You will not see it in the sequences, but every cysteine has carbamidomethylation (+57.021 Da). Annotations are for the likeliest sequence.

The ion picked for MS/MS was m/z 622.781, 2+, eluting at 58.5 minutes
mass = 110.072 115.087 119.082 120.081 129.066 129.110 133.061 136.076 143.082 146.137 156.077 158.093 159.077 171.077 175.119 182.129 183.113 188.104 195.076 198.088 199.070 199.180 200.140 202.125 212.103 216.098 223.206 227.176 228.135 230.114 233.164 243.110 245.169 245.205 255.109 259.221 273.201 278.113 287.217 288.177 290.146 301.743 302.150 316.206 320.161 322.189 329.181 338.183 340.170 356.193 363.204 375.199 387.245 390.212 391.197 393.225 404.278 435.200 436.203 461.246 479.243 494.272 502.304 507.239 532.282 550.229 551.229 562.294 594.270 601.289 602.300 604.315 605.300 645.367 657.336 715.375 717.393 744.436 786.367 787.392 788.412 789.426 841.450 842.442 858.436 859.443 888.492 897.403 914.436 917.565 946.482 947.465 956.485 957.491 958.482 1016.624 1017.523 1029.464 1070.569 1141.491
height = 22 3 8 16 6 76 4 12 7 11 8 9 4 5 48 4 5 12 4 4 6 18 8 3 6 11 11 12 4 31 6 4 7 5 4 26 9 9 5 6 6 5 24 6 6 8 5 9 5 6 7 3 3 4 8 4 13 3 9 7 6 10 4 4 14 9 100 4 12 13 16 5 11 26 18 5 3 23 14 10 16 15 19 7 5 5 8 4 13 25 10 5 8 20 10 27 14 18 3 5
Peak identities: 175.119: y1 +R | 322.189: y2 +F | 393.225: y3 +A | 494.272: y4 +T | 657.336: y5 +Y | 914.436: y7 +QE | 1029.464: y8 +D | 216.098: b2 +NT | 158.093: y1-NH3 | 897.403: y7-NH3 | 198.088: b2-H2O | 199.070: b2-NH3 | 188.104: a2 | 120.081: immonium F | 136.076: immonium Y
Suggested sequence: NTDQEYTAFR, near certain, 99%
Chemical formula: C53H77N15O20 | Theoretical neutral mass: 1243.5469 Da | Backbone bonds with an ion: 7 of 9 | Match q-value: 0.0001 | Source protein: Glutamate receptor 4 (GRIA4, P48058) | Organism: Homo sapiens | Measured neutral mass: 1243.547 Da

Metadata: Sample origin: Homo sapiens. Sample conditions: material: brain tissue, entorhinal cortex; clinical group: Alzheimer's disease (Braak stage III-IV); extract: NAS-d3 chemical acetylation, unenriched peptides (global proteome and acetylome). The protease here was trypsin. Recorded with HCD fragmentation (instrument: Q Exactive HF).